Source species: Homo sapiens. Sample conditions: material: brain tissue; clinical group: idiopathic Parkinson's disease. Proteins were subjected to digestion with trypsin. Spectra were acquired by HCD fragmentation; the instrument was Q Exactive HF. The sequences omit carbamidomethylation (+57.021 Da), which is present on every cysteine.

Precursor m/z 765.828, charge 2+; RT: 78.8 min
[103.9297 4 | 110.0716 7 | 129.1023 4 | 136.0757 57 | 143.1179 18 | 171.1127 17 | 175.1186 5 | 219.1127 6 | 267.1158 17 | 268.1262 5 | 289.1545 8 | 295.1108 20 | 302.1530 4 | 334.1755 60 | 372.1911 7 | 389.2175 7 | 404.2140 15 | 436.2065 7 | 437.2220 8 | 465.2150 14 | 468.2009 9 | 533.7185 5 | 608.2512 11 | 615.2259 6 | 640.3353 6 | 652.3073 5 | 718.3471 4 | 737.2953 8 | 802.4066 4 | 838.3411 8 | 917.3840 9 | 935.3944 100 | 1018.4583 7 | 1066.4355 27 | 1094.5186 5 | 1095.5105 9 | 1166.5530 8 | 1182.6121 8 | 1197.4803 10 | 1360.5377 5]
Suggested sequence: AVYMMPTEGDDSSK (very high, 99%)
Modifications: none
Molecular formula: C63H99N15O25S2
Bond coverage: 8 of 13
Source protein: Ubiquitin carboxyl-terminal hydrolase 7 (USP7, Q93009)
Annotated peaks:
[103.9297 4 = unknown | 110.0716 7 = unknown | 129.1023 4 = y1-H2O | 136.0757 57 = imm Y | 143.1179 18 = a2 | 171.1127 17 = b2 | 175.1186 5 = unknown | 219.1127 6 = unknown | 267.1158 17 = int(YM-CO) | 268.1262 5 = unknown | 289.1545 8 = unknown | 295.1108 20 = int(YM) | 302.1530 4 = unknown | 334.1755 60 = b3 | 372.1911 7 = unknown | 389.2175 7 = unknown | 404.2140 15 = unknown | 436.2065 7 = y4 | 437.2220 8 = a4 | 465.2150 14 = b4 | 468.2009 9 = y9²⁺ | 533.7185 5 = y10²⁺ | 608.2512 11 = y6 | 615.2259 6 = int(PTEGDD) | 640.3353 6 = unknown | 652.3073 5 = unknown | 718.3471 4 = unknown | 737.2953 8 = y7 | 802.4066 4 = unknown | 838.3411 8 = y8 | 917.3840 9 = y9-H2O | 935.3944 100 = y9 | 1018.4583 7 = unknown | 1066.4355 27 = y10 | 1094.5186 5 = unknown | 1095.5105 9 = unknown | 1166.5530 8 = unknown | 1182.6121 8 = unknown | 1197.4803 10 = y11 | 1360.5377 5 = y12]